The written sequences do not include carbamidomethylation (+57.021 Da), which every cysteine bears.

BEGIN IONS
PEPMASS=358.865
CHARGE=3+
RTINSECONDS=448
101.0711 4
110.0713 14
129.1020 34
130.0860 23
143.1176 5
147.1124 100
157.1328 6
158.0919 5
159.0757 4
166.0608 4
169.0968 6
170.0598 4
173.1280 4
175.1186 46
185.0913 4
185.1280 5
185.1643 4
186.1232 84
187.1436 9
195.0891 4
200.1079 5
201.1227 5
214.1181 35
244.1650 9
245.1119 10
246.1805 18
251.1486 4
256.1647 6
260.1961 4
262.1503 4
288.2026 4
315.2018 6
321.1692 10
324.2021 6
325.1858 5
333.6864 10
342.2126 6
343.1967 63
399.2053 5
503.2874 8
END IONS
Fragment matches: {"110.07": "imm. H", "158.09": "y1-NH3", "175.12": "y1", "200.11": "y3++", "251.15": "b2", "262.15": "y2", "321.17": "y9+++", "333.69": "y6++", "399.21": "y3"}
ID: IHASPGIHSR 95%
Modified residues: none | Formula: C46H75N17O13 | Calculated mass: 1073.5730 Da | Residues the ladder does not order: A3-S4, P5-I7

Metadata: Organism: Arabidopsis thaliana. Experimental condition: material: anthers; time: flower stage 12-15; genotype: wild type; extract: anti-FLAG immunoprecipitation. The protein sample was treated with trypsin for digestion. Which instrument and fragmentation? LTQ and HCD.